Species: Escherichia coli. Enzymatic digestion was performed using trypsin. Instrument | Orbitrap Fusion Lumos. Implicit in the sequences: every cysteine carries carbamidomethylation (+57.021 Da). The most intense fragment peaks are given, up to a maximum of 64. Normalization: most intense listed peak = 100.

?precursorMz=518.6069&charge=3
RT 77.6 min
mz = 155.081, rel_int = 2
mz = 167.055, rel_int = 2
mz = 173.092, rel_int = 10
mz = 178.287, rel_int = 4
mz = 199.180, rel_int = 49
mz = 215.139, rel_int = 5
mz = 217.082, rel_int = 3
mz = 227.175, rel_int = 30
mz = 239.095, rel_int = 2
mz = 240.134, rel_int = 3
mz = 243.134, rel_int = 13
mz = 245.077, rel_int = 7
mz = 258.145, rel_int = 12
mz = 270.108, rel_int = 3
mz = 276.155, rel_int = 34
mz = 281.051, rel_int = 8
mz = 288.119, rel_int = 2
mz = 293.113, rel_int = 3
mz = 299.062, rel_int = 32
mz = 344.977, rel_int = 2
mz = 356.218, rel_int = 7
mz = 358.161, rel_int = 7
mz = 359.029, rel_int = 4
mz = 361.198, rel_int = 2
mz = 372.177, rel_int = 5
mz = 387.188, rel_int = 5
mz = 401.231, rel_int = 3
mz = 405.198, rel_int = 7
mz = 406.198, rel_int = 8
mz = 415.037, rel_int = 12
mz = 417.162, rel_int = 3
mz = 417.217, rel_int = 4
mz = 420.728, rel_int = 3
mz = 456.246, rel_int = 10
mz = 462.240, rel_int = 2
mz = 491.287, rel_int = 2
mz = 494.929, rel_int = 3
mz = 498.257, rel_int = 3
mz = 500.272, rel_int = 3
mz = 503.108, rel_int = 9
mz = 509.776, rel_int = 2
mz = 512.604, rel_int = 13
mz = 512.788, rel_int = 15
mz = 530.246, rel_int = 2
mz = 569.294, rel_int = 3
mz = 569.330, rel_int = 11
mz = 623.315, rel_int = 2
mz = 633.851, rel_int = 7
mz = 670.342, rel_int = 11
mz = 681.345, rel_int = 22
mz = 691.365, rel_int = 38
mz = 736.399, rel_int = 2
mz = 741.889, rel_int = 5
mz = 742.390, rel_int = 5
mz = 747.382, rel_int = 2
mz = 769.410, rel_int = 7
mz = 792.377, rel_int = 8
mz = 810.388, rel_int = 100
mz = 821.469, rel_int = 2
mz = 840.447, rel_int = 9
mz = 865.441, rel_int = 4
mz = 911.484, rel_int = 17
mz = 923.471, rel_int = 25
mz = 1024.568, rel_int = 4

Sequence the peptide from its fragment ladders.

With a charge of 3+, the precursor at m/z 518.6069 amounts to 1552.799 Da as a neutral molecule.

From the C-terminus, the y series, with water plus one proton (19.018) as its origin:
y2 361.198: +342.180 = a mass that would fit R + W
y3 498.257: +137.059 = H
y4 569.294: +71.037 = A
y5 670.342: +101.048 = T
y6 769.410: +99.068 = V
y7 840.447: +71.037 = A
y8 911.484: +71.037 = A
y9 1024.568: +113.084 = L/I
Between the last y ion and the whole peptide (MH+): 529.24 = a gap, left open

Take a proton (1.007) as the start and read the b series from the N-terminus:
b2 173.092: +172.085 = a mass that would fit A + T
b3 288.119: +115.027 = D
b4 417.162: +129.043 = E
b5 530.246: +113.084 = L/I

Partial sequence: {172.085}DELLAAVTAH{342.180}. L stands for leucine or isoleucine, which have the same mass.

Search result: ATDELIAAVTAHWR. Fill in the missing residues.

The gap of 172.085 is AT, calculated 172.085.
The gap of 342.180 is WR, calculated 342.180.
Whole peptide: calculated 1552.800 Da, measured 1552.799.

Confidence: 99%
Annotation: 691.365: y12++ | 681.345: b13-H2O++ | 911.484: y8 | 512.788: y9++ | 512.604: precursor-H2O+++ | 670.342: y5 | 569.330: y10++ | 173.092: b2 | 456.246: y8++ | 840.447: y7 | 633.851: y11++ | 358.161: int DEL | 769.410: y6 | 356.218: int ELI | 742.390: y13++ M+1 | 741.889: y13++ | 1024.568: y9 | 498.257: y3 | 420.728: y7++ | 569.294: y4 | 270.108: b3-H2O | 494.929: y13+++ | 417.162: b4 | 155.081: b2-H2O | 530.246: b5 | 361.198: y2 | 288.119: b3